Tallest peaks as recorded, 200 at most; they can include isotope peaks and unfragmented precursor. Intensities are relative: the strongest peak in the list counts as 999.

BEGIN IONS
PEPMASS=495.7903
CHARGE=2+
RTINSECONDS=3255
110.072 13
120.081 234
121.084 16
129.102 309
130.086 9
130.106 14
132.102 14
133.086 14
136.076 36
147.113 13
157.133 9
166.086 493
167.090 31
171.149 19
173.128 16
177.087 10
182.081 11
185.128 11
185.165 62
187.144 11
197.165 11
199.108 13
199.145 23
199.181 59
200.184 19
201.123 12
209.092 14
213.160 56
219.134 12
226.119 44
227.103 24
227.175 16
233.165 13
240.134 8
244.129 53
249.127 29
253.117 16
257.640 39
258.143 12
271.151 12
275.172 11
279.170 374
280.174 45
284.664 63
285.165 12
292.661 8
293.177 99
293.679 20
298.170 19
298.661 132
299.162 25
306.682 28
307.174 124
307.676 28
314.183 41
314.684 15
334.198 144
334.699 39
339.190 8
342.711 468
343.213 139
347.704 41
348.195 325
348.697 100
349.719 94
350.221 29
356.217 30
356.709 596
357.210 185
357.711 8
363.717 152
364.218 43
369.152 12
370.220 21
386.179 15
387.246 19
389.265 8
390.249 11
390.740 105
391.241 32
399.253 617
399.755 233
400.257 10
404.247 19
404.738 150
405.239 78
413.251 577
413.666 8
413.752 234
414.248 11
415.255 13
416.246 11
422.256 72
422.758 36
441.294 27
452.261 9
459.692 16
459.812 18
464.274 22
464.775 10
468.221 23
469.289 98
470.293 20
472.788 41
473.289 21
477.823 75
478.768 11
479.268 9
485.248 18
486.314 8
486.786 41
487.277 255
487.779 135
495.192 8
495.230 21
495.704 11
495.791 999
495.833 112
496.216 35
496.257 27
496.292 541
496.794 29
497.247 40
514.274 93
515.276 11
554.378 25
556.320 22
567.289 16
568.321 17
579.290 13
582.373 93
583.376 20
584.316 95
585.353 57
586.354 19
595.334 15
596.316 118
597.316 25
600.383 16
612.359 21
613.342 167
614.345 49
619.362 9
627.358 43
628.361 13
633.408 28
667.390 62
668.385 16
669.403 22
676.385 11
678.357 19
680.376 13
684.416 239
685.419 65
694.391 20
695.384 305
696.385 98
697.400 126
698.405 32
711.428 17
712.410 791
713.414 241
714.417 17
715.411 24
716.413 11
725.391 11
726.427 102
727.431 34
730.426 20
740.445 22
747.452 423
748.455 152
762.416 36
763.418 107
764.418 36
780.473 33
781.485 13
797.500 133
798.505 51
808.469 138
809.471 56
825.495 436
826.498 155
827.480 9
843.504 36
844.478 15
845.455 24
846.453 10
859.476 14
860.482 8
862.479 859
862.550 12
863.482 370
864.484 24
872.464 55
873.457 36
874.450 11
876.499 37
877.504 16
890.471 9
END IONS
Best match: KDNRVVLF, 99%
PTMs: none
Molecular formula: C45H75N13O12
Monoisotopic mass: 989.5658 Da
Bonds covered: 7 of 7
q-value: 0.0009
Taxon: Homo sapiens
Neutral mass: 989.566 Da
Residues whose order the peaks leave open: none
Fragment matches:
120.08,imm F
121.08,imm F isotope
166.09,y1
167.09,y1 isotope
171.15,VV-CO internal
185.17,VL-CO internal
199.15,VV internal
213.16,VL internal
226.12,b2-H2O
227.10,b2-NH3
244.13,b2
249.13,b4-NH3++
257.64,b4++
258.14,b4++ isotope
271.15,NR internal
279.17,y2
280.17,y2 isotope
298.17,b5-H2O++
298.66,b5-NH3++
299.16,b5-NH3++ isotope
307.17,b5++
307.68,b5++ isotope
347.70,b6-H2O++
348.20,b6-NH3++
348.70,b6-NH3++ isotope
356.71,b6++
357.21,b6++ isotope
357.71,b6++ 2nd isotope
370.22,NRV internal
386.18,DNR internal
404.25,b7-H2O++
404.74,b7-NH3++
405.24,b7-NH3++ isotope
413.25,b7++
413.75,b7++ isotope
469.29,NRVV internal
470.29,NRVV internal isotope
485.25,DNRV internal
486.79,p-H2O++
487.28,p-NH3++
487.78,p-NH3++ isotope
495.79,p++
514.27,b4
515.28,b4 isotope
595.33,b5-H2O
596.32,b5-NH3
597.32,b5-NH3 isotope
613.34,b5
614.35,b5 isotope
633.41,y5
684.42,a6
685.42,a6 isotope
695.38,b6-NH3
696.39,b6-NH3 isotope
712.41,b6
713.41,b6 isotope
714.42,b6 2nd isotope
730.43,y6-NH3
747.45,y6
748.46,y6 isotope
797.50,a7
798.51,a7 isotope
808.47,b7-NH3
809.47,b7-NH3 isotope
825.50,b7
826.50,b7 isotope
845.46,y7-NH3
846.45,y7-NH3 isotope
862.48,y7
863.48,y7 isotope
864.48,y7 2nd isotope

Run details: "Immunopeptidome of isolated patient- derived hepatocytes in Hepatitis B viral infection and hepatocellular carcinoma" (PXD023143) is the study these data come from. The sample was taken from Homo sapiens. Experimental condition: extract: HLA-I bound peptides (immunoprecipitation). No protease digestion was performed before the peptides were measured. Fragmentation: HCD; instrument: Orbitrap Fusion Lumos.